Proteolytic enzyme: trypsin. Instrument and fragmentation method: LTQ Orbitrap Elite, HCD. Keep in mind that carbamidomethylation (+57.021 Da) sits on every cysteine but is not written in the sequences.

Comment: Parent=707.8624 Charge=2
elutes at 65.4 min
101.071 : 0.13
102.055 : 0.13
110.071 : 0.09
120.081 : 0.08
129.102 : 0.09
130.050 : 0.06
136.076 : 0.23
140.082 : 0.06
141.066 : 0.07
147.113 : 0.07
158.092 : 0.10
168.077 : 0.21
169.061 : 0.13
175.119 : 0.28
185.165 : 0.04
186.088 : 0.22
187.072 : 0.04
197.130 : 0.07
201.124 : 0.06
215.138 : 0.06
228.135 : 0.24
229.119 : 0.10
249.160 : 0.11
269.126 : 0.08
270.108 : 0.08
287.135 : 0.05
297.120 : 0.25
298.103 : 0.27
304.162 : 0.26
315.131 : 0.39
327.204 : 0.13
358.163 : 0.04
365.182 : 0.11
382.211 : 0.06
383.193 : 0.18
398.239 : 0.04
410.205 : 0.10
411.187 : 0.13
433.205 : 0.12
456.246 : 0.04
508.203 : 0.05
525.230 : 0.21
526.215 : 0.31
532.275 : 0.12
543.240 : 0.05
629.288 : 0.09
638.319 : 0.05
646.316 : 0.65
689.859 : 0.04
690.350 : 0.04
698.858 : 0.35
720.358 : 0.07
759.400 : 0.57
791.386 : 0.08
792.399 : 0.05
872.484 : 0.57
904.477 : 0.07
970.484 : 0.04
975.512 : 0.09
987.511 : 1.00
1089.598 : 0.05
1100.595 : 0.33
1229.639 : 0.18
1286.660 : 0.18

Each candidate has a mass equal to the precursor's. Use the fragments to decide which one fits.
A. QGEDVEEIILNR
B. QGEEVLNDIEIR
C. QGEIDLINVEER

C - QGEIDLINVEER. For the b and y ions, the match counts are 6 for A, 9 for B and 14 for C.

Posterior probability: 99%
Explained peaks:
175.12	y1
304.16	y2
433.21	y3
532.28	y4
646.32	y5
759.40	y6
872.48	y7
987.51	y8
1100.60	y9
1229.64	y10
1286.66	y11
186.09	b2
315.13	b3
543.24	b5
629.29	y5-NH3
970.48	y8-NH3
168.08	b2-H2O
169.06	b2-NH3
297.12	b3-H2O
298.10	b3-NH3
410.21	b4-H2O
411.19	b4-NH3
525.23	b5-H2O
526.22	b5-NH3
638.32	b6-H2O
101.07	a1
158.09	a2
287.14	a3
698.86	p-H2O^2+
187.07	GE internal
201.12	ID-CO internal
228.14	IN internal
229.12	ID internal
327.20	INV internal
358.16	EID internal
456.25	DLIN internal
102.06	E immonium